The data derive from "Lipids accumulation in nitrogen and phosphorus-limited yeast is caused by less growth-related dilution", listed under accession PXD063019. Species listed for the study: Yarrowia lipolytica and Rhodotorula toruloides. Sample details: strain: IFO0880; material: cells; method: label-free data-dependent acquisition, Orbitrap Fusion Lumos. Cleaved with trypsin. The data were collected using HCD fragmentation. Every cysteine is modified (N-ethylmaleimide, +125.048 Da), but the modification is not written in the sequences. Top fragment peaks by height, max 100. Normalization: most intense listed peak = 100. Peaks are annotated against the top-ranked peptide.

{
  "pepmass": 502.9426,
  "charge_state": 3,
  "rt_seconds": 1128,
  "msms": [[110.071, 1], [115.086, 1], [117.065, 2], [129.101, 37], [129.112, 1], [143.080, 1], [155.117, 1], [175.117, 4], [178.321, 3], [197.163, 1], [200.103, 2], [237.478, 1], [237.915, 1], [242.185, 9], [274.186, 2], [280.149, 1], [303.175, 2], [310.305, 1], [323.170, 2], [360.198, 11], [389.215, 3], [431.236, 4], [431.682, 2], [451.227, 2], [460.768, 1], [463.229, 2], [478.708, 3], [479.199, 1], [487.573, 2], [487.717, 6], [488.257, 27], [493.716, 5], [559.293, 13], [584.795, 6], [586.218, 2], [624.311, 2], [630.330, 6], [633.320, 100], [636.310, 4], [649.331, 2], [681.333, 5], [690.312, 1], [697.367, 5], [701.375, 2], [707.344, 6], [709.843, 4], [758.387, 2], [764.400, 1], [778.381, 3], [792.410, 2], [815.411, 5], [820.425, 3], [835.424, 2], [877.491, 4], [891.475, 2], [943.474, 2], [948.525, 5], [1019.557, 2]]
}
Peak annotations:
ion	m/z
y1	175.117
y3	303.175
y4	360.198
y5	431.236
y6	488.257
y7	559.293
y7^2	280.149
y8	630.330
y9	701.375
y10	758.387
y11	815.411
y12	943.474
y14^2	584.795
y15^2	633.320
y16^2	697.367
b2	242.185
b9	877.491
b10	948.525
b11	1019.557
AA-CO internal	115.086
AA internal	143.080
GAA internal	200.103
PPQ internal	323.170
PPQQ internal	451.227
R immonium	129.112
Rank 1: IKPPQQGGAAAGAGGAR (prob. 99%)
Molecular formula: C63H107N23O20
Calculated monoisotopic mass: 1505.8063 Da
Precursor error: -0.2 ppm
Precursor neutral mass: 1505.806 Da